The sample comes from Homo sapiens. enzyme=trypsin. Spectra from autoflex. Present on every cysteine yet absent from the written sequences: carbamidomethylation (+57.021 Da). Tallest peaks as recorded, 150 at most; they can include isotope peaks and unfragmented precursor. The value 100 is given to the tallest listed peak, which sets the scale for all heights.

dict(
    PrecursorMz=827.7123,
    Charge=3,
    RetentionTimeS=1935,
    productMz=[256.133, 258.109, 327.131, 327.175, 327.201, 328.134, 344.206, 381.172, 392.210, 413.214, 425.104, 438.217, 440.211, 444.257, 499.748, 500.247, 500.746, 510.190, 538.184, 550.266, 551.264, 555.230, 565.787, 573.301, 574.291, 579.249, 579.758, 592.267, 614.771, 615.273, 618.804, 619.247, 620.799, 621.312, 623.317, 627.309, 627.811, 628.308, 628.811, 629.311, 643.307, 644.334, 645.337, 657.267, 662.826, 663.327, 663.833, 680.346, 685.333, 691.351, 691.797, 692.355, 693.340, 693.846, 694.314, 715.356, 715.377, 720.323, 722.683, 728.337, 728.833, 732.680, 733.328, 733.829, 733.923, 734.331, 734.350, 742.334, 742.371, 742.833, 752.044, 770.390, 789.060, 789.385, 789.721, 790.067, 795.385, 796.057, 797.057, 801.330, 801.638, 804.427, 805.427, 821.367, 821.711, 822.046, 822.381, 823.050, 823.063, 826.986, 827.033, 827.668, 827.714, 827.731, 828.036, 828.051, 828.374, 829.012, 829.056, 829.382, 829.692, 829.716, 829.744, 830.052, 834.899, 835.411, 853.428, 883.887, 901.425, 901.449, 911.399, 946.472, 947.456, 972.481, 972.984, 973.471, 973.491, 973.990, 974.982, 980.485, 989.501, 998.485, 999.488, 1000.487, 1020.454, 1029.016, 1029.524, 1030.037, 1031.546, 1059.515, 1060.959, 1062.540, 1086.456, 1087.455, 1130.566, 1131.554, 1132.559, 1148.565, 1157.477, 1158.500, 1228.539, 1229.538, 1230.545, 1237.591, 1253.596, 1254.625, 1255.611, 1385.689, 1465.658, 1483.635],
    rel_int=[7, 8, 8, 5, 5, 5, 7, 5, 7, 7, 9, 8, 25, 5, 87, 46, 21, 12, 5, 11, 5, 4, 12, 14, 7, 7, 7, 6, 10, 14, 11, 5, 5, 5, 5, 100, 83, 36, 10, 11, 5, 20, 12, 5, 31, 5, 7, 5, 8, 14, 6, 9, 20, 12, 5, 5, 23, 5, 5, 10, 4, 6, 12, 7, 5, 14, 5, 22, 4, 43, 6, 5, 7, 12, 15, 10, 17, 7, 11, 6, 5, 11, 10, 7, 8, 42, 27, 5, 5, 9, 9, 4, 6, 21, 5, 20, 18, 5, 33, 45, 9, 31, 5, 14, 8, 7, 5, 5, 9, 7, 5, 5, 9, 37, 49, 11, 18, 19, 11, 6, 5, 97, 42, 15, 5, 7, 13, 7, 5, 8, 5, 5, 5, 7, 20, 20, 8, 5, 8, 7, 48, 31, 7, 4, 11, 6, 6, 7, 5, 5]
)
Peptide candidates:
1. S[Phospho]AGELPAAHTAAAPGTPGEAAETPAR 99%
Elemental formula: C101H162N31O40P; Monoisotopic mass: 2480.1333 Da; Explained intensity: 62%; Cleavages seen: 12 of 25; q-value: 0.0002; Species: Homo sapiens
Ions assigned:
mz,ion
444.257,y_4
573.301,y_5
644.334,y_6
715.377,y_7
901.425,y_9
998.485,y_10
499.748,y_10(2+)
550.266,y_11(2+)
1253.596,y_13
627.309,y_13(2+)
662.826,y_14(2+)
972.481,y_21(2+)
1029.016,y_22(2+)
425.104,b_4
538.184,b_5
1086.456,b_11
1157.477,b_12
579.249,b_12(2+)
1228.539,b_13
614.771,b_13(2+)
691.797,b_15(2+)
1483.635,b_16
742.334,b_16(2+)
883.887,b_19(2+)
980.485,y_10-18
618.804,y_13-17(2+)
1148.565,y_25-18(2+)
327.131,b_4-98
440.211,b_5-98
1059.515,b_12-98
1130.566,b_13-98
565.787,b_13-98(2+)
1385.689,b_16-98
1465.658,b_16-18
693.340,b_16-98(2+)
733.328,b_16-18(2+)
770.390,b_18-98(2+)
834.899,b_19-98(2+)
1060.959,b_23-18(2+)
510.190,a_5
822.046,precursor-17(3+)
827.714,precursor(3+)
258.109,internal-AGE
500.247,y_10(2+) M+1
500.746,y_10(2+) M+2
615.273,b_13(2+) M+1
627.811,y_13(2+) M+1
628.308,y_13(2+) M+2
628.811,y_13(2+) M+3
645.337,y_6 M+1
663.327,y_14(2+) M+1
663.833,y_14(2+) M+2
693.846,b_16-98(2+) M+1
733.829,b_16-18(2+) M+1
822.381,precursor-17(3+) M+1
972.984,y_21(2+) M+1
973.491,y_21(2+) M+2
973.990,y_21(2+) M+3
999.488,y_10 M+1
1000.487,y_10 M+2
1029.524,y_22(2+) M+1
1229.538,b_13 M+1
1230.545,b_13 M+2